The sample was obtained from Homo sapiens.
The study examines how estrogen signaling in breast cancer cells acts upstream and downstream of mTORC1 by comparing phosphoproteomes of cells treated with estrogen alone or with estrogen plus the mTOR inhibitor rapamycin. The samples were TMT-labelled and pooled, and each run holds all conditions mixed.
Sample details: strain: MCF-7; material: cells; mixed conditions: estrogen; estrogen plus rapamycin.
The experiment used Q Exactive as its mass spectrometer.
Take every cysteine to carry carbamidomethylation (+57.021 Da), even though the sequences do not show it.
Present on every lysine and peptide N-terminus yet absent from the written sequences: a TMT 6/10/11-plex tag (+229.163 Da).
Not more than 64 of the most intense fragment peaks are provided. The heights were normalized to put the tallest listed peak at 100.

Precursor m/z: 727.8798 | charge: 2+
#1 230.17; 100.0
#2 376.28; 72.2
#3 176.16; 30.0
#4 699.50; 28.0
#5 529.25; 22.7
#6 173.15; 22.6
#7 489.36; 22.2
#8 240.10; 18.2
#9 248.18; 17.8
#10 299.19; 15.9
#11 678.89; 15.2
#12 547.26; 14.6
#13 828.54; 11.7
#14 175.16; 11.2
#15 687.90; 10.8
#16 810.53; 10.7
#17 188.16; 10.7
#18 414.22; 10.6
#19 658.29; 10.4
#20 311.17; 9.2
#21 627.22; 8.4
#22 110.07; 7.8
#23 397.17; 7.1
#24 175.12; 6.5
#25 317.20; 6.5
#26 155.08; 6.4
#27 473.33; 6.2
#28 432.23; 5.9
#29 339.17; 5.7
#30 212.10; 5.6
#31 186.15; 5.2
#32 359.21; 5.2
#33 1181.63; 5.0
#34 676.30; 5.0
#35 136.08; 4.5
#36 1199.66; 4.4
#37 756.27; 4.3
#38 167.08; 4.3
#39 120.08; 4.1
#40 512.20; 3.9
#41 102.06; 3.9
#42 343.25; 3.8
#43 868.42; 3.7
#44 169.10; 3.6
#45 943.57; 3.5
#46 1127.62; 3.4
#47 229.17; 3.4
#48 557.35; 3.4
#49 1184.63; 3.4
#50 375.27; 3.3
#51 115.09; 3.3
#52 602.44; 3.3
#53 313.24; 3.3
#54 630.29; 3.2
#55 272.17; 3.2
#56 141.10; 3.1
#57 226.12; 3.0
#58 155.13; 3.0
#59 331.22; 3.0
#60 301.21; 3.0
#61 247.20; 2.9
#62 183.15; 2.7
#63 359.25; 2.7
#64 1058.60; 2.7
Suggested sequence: S[+79.9663]DDEPLIK
Estimated probability: 99%
Mods: phosphorylation on S1
Mass error: -1.4 ppm
Bond coverage: 7 of 7
Protein: Protein DEK (DEK, P35659)
Protein's organism: Homo sapiens
Observed mass: 1453.745 Da
What each peak is: 230.17 is intact tag, 376.28 is y1, 699.50 is y4, 529.25 is b3-98, 489.36 is y2, 678.89 is p-98(2+), 828.54 is y5, 810.53 is y5-18, 414.22 is b2-98, 658.29 is b4-98, 627.22 is b3, 397.17 is b1, 756.27 is b4, 512.20 is b2, 102.06 is Imm-E, 868.42 is b6-98, 943.57 is y6, 602.44 is y3, 359.25 is y1-17, 1058.60 is y7